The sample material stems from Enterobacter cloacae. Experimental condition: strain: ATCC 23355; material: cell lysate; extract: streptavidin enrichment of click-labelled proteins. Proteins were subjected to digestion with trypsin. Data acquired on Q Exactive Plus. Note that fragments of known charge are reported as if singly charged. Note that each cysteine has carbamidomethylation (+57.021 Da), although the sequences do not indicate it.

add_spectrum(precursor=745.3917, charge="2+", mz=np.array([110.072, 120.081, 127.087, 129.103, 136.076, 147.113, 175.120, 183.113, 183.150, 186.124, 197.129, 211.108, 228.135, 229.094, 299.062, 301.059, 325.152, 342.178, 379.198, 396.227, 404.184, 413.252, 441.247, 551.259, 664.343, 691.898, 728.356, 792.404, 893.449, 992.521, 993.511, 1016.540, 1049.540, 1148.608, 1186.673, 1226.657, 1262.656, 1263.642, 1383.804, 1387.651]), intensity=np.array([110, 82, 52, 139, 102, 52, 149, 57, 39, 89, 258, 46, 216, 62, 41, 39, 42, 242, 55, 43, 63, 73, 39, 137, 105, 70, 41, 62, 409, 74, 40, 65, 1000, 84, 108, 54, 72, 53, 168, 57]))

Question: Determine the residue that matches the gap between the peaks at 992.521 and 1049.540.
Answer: The two peaks differ by 57.019; this matches glycine (G), residue mass 57.021.

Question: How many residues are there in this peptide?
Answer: Residue count: 14.

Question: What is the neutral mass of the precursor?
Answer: Neutral mass: 1488.769 Da; formula: (m/z − 1.00728) × 2.

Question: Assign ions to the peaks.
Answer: 175.120 = y1, 551.259 = y5, 664.343 = y6, 792.404 = y7, 893.449 = y8, 992.521 = y9, 1049.540 = y10, 1148.608 = y11, 1262.656 = y12, 228.135 = b2, 342.178 = b3, 441.247 = b4, 211.108 = b2-NH3, 325.152 = b3-NH3, 413.252 = a4, 229.094 = NN internal, 120.081 = Imm-F

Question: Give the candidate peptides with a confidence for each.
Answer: LNNVGVTQIFGGDR (confident)

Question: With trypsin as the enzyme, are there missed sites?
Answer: No site was missed.